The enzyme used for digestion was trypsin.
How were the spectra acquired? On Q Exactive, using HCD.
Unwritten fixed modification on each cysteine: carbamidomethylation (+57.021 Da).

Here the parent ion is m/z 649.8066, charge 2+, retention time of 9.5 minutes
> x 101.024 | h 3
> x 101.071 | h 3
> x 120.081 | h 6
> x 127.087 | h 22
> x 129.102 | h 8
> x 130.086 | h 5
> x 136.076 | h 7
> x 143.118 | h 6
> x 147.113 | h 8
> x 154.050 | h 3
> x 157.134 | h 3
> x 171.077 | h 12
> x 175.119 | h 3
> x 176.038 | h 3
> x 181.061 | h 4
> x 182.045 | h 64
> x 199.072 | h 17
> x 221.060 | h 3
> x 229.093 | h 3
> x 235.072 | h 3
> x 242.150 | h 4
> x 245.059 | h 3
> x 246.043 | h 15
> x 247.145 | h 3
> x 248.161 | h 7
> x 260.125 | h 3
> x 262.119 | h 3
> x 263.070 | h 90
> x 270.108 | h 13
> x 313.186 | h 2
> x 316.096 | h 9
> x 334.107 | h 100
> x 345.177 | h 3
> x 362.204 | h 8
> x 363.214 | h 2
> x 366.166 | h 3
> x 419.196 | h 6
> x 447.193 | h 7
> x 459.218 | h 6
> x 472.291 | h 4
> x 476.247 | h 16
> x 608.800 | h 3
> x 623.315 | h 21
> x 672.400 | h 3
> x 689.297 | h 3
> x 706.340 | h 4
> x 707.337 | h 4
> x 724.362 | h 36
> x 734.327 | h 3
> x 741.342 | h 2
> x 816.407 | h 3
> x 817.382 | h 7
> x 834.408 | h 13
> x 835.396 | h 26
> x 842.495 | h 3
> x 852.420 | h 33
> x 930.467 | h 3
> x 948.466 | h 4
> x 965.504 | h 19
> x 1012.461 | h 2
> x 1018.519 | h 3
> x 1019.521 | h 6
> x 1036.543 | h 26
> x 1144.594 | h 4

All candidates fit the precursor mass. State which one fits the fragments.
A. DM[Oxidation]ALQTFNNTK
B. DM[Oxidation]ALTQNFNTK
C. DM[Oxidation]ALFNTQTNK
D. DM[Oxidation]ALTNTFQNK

It is A, DM[Oxidation]ALQTFNNTK.

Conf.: very strong
Labelled peaks: 334.11 = b3, 263.07 = b2, 724.36 = y6, 852.42 = y7, 835.40 = y7-NH3, 1036.54 = y9, 623.32 = y5, 965.50 = y8, 199.07 = b2-CH4SO, 476.25 = y4, 834.41 = y7-H2O, 270.11 = b3-CH4SO, 316.10 = b3-H2O, 147.11 = y1, 129.10 = y1-H2O, 362.20 = y3, 447.19 = b4, 248.16 = y2, 1019.52 = y9-NH3, 419.20 = a4, 120.08 = F immonium, 459.22 = y4-NH3, 130.09 = y1-NH3, 707.34 = y6-NH3, 242.15 = int. LQ, 229.09 = int. NN, 345.18 = y3-NH3, 245.06 = b2-H2O, 101.07 = Q immonium, 262.12 = int. FN, 235.07 = a2, 313.19 = int. ALQ